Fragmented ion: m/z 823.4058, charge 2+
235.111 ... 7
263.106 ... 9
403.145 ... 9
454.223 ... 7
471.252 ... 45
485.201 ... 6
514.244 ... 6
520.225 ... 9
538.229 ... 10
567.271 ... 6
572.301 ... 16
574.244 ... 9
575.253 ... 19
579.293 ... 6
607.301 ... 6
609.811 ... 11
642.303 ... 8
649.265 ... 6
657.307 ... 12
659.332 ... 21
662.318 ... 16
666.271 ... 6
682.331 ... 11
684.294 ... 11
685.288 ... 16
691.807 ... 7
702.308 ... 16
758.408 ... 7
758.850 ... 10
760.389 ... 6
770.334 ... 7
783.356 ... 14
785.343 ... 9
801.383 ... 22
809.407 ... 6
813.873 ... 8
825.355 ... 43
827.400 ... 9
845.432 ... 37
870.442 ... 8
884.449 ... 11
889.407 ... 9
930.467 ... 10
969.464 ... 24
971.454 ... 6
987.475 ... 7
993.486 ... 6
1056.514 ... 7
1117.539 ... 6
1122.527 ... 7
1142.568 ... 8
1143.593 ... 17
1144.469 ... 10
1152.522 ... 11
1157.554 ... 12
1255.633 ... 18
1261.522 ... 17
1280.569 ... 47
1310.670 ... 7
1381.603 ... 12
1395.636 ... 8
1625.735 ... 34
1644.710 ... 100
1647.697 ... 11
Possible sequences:
1. EASSQAGAVSVSTPNAGL, probability 0.90
Modified residues: none | Precursor error: +0.9 ppm | Cleavages seen: 8 of 17 | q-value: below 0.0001 | Protein: Isoform 2 of Neuroblast differentiation-associated protein AHNAK (AHNAK, Q09666-2) | Protein positions: 132-149 | Organism: Homo sapiens | Residues the ladder does not order: E1-Q5, G7-A8, P14-L18
Peak assignments:
ion	m/z
y5-NH3	454.223
y5	471.252
b5-H2O	485.201
y6	572.301
b6	574.244
y7-NH3	642.303
y7	659.332
b8-H2O	684.294
b8-NH3	685.288
b8	702.308
y8	758.408
b9-H2O	783.356
b9	801.383
y9	845.432
b11-H2O	969.464
b11	987.475
y13	1143.593
b13-H2O	1157.554

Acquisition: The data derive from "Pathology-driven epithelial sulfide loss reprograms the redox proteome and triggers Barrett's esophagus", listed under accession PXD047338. Origin (species): Homo sapiens. Sample details: material: esophageal biopsy. Proteins were cut into peptides with trypsin. The data come from timsTOF Pro 2.